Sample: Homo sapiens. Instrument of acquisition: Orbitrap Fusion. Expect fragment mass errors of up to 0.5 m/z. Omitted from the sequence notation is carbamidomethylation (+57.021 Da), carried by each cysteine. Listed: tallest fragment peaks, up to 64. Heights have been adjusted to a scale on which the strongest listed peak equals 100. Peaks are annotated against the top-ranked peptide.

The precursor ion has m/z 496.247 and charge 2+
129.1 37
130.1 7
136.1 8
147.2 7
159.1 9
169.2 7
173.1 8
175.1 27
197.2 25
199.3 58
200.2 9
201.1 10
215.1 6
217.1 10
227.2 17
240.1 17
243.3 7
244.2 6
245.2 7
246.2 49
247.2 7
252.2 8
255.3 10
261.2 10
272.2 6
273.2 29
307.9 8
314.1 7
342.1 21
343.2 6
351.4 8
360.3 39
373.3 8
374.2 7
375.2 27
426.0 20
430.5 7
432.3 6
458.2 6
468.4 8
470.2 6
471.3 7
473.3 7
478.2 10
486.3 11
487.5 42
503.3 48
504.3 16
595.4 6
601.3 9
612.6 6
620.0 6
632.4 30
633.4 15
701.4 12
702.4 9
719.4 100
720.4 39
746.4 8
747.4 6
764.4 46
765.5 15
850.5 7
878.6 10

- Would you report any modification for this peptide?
  Yes. What should be reported: acetylation on the N-terminus.

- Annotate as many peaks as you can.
  y1 at 175.1 | y3 at 432.3 | y5 at 632.4 | y6 at 719.4 | y7 at 850.5 | y7(2+) at 426.0 | b2 at 273.2 | y6-18 at 701.4 | b2-18 at 255.3 | b3-18 at 342.1 | a2 at 245.2 | y6(2+) or b3 at 360.3 | p-18(2+) at 487.5 | y5 13C at 633.4 | y6 13C at 720.4

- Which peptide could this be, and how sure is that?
  - (+42.01)-VMSSLQER 0.98

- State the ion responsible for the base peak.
  The ion observed at m/z 719.4 is y6. It represents the last 6 residues (SSLQER), charge 1+.

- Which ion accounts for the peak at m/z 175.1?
  Identity of m/z 175.1: y1 - the last residue (R), charge 1+.